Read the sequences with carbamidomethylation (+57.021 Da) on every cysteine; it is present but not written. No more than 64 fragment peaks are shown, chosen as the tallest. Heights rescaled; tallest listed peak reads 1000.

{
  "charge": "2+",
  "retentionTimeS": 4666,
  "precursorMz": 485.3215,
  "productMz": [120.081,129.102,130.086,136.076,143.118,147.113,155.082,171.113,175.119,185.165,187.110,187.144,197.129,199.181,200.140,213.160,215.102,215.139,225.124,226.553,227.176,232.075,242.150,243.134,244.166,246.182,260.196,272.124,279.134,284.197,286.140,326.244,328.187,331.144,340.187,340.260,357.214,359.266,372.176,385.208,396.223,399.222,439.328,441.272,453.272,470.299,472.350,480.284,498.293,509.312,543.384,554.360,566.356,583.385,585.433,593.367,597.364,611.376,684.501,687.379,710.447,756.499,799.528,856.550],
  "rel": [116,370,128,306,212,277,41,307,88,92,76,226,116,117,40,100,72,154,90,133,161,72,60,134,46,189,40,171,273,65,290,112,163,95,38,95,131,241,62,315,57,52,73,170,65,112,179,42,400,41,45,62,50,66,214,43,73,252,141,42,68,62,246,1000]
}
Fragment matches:
147.113: y1 +K
246.182: y2 +V
359.266: y3 +L
472.350: y4 +L
585.433: y5 +L
684.501: y6 +V
799.528: y7 +D
856.550: y8 +G
171.113: b2 +IG
286.140: b3 +D
385.208: b4 +V
498.293: b5 +L
611.376: b6 +L
129.102: y1-H2O
130.086: y1-NH3
480.284: b5-H2O
593.367: b6-H2O
143.118: a2
357.214: a4
470.299: a5
583.385: a6
185.165: VL-CO internal
187.110: DV-CO internal
199.181: LL-CO internal
213.160: VL internal
215.102: DV internal
227.176: LL internal
272.124: GDV internal
326.244: VLL internal
328.187: DVL internal
340.260: LLL internal
439.328: VLLL internal
441.272: DVLL internal
Top candidate: IGDVLLLVK - 99%
Theoretical neutral mass: 968.6270 Da
Bond coverage: 8 of 8
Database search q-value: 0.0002
Measured neutral mass: 968.628 Da

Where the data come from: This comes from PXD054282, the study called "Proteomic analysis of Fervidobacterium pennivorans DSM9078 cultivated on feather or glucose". The sample originates from Fervidobacterium pennivorans DSM 9078. Recorded for this sample: strain: DSM 9078; genome: CP003260. Cleaved with trypsin. Spectra were acquired on Orbitrap Exploris 480.